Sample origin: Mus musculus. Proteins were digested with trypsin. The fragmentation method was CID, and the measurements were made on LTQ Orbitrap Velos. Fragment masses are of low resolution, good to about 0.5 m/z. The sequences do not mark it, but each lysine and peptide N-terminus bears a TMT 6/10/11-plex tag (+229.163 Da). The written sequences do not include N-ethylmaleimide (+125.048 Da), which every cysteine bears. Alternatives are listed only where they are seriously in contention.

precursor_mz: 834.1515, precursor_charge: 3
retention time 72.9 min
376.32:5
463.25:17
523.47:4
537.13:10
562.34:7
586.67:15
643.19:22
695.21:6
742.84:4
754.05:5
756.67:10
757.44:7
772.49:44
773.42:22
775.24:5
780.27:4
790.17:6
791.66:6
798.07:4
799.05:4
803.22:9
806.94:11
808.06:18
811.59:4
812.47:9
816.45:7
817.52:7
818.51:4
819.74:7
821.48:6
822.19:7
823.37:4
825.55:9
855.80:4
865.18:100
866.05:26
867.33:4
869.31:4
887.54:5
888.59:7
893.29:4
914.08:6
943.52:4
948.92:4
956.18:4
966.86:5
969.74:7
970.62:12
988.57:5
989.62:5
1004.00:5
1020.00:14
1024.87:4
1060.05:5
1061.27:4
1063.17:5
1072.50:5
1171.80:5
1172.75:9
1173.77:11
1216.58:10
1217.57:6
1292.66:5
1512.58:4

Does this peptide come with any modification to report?
None.

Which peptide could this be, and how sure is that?
AKEVGEVLCTDPLVSK [secure]

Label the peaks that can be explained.
376.32,y1
463.25,y2
537.13,b6++
562.34,y3
586.67,b7++
643.19,b8++
756.67,b9++
772.49,y5
773.42,y5 isotope
808.06,y12++
865.18,b11++
887.54,y6
943.52,b5
988.57,y7
1020.00,b14++
1063.17,b15++
1072.50,b6
1171.80,b7
1216.58,y8
1217.57,y8 isotope